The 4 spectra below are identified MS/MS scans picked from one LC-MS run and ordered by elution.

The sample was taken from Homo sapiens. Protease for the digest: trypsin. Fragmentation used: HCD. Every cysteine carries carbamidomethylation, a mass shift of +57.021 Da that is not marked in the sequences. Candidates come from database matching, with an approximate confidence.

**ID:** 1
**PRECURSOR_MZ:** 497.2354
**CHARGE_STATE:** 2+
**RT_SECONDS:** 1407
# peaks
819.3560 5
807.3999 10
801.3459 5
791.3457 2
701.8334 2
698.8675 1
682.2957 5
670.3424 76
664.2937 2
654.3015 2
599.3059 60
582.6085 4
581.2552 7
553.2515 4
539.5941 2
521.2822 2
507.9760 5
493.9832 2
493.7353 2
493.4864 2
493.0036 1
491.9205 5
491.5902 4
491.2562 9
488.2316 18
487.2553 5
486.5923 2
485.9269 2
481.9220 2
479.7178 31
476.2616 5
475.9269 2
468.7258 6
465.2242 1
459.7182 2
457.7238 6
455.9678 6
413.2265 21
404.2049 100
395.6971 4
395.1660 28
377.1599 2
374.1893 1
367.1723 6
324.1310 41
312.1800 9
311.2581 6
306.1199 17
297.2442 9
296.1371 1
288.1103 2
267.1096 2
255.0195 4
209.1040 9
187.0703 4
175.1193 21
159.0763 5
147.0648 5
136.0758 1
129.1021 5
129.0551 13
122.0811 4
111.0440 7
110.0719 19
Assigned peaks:
y_1 +R	175.1193
y_2 +H	312.1800
y_3 +T	413.2265
y_4 +W	599.3059
y_5 +A	670.3424
y_6 +H	807.3999
y_6 2+	404.2049
y_7 2+ +E	468.7258
b_2 +GE	187.0703
b_3 +H	324.1310
b_4 +A	395.1660
b_6 +WT	682.2957
b_7 +H	819.3560
y_7-H2O 2+	459.7182
b_3-H2O	306.1199
b_4-H2O	377.1599
b_7-H2O	801.3459
a_2	159.0763
a_3	296.1371
a_4	367.1723
a_6	654.3015
prec-H2O 2+	488.2316
int HA	209.1040
int EH	267.1096
imm(H)	110.0719
Sequence: GEHAWTHR
Probability: 0.99
Alternatives: none
Chemical formula: C43H60N16O12 | Neutral mass: 992.456 Da

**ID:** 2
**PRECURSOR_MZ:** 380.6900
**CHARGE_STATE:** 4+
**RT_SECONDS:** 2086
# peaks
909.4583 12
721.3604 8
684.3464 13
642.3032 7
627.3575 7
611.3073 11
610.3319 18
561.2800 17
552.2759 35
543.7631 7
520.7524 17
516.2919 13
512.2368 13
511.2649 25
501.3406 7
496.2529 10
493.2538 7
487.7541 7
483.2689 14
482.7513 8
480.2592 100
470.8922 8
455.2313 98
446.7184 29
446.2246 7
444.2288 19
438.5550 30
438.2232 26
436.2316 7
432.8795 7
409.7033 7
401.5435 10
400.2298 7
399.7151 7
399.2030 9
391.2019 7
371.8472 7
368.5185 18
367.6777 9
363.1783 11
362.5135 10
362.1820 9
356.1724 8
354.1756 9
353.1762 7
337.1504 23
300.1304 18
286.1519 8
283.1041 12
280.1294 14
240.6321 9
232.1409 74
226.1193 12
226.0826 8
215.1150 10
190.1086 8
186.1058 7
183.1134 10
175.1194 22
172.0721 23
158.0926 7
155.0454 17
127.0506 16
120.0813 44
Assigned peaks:
y_1 +R	175.1194
y_2 +G	232.1409
y_3 2+ +F	190.1086
y_4 +T	480.2592
y_4 2+	240.6321
y_9 2+	561.2800
b_2 +GN	172.0721
b_3 +Q	300.1304
b_4 +V	399.2030
b_6 +ER	684.3464
b_7 2+ +P	391.2019
b_8 +Q	909.4583
b_8 2+	455.2313
b_9 2+ +M	520.7524
y_1-NH3	158.0926
y_2-NH3	215.1150
y_3-NH3	362.1820
y_7-H2O 2+	409.7033
y_8-H2O 2+	487.7541
y_9-H2O 2+	552.2759
b_2-NH3	155.0454
b_3-NH3	283.1041
b_8-H2O 2+	446.2246
b_8-NH3 2+	446.7184
b_9-NH3 2+	512.2368
int PQ	226.1193
int ER	286.1519
int ERPQ	511.2649
imm(F)	120.0813
Sequence: GNQVERPQMTFGR
Probability: 0.99
Alternatives: none
Chemical formula: C63H102N22O20S | Protein's organism: Homo sapiens | Neutral mass: 1518.731 Da

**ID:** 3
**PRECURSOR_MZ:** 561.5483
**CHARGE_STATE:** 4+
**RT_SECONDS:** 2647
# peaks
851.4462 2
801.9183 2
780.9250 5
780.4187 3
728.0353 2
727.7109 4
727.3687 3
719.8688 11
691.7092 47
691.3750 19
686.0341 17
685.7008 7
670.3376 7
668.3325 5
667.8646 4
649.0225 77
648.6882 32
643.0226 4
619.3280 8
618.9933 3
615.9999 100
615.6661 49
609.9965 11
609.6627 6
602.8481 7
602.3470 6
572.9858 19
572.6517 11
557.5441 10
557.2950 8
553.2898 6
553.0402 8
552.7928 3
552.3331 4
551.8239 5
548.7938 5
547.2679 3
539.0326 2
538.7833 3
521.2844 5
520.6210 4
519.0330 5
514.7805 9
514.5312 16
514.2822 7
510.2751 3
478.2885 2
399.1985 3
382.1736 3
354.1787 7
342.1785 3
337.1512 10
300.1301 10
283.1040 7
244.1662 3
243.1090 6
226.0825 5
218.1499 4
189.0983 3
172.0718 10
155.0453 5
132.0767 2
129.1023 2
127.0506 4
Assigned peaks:
y_2 +PK	244.1662
y_9 2+	478.2885
y_10 2+ +F	551.8239
y_11 2+ +T	602.3470
y_12 2+ +M	667.8646
y_14 2+ +PQ	780.4187
y_14 3+	520.6210
y_15 3+ +R	572.6517
y_16 3+ +E	615.6661
y_17 3+ +V	648.6882
y_18 3+ +Q	691.3750
b_2 +GN	172.0718
b_3 +Q	300.1301
b_4 +V	399.1985
y_1-H2O	129.1023
b_2-NH3	155.0453
b_3-NH3	283.1040
b_4-NH3	382.1736
prec-NH3 4+	557.2950
int NQV	342.1785
prec-NH3 4+ isotope	557.5441
y_15 3+ isotope	572.9858
y_11 2+ isotope	602.8481
y_16 3+ isotope	615.9999
y_14 2+ isotope	780.9250
Sequence: GNQVERPQMTFGRLQGISPK
Probability: 0.99
Alternatives: none
Chemical formula: C96H159N31O29S | Protein's organism: Homo sapiens | Neutral mass: 2242.164 Da

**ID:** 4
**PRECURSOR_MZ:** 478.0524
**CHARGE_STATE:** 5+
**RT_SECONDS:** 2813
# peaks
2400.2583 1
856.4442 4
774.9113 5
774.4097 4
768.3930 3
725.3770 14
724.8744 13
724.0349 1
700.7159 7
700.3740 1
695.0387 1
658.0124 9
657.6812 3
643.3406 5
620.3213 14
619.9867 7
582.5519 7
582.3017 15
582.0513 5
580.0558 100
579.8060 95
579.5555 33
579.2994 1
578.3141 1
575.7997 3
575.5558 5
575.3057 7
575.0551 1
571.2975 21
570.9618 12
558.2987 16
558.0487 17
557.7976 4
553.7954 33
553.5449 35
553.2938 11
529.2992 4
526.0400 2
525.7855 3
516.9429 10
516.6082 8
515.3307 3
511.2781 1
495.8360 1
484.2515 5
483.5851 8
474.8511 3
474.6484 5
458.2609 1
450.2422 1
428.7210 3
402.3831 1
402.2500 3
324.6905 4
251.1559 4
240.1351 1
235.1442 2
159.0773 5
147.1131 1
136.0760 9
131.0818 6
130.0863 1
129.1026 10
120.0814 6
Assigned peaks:
y_1 +K	147.1131
y_4 +AMT	450.2422
y_10 2+	643.3406
y_11 2+ +Y	724.8744
y_11 3+	483.5851
y_12 2+ +V	774.4097
y_12 3+	516.6082
y_13 3+ +Y	570.9618
y_14 3+ +F	619.9867
y_15 3+ +I	657.6812
y_16 3+ +K	700.3740
b_2 +AS	159.0773
b_5 +EKI	529.2992
y_1-H2O	129.1026
y_1-NH3	130.0863
a_2	131.0818
prec-NH3 5+	474.6484
imm(F)	120.0814
imm(Y)	136.0760
prec-NH3 5+ isotope	474.8511
y_12 3+ isotope	516.9429
y_13 3+ isotope	571.2975
y_14 3+ isotope	620.3213
y_11 2+ isotope	725.3770
y_12 2+ isotope	774.9113
Sequence: ASEKIFYVYMKRKYEAMTK
Probability: 0.99
Alternatives: none
Chemical formula: C110H172N26O29S2 | Protein's organism: Homo sapiens | Neutral mass: 2385.226 Da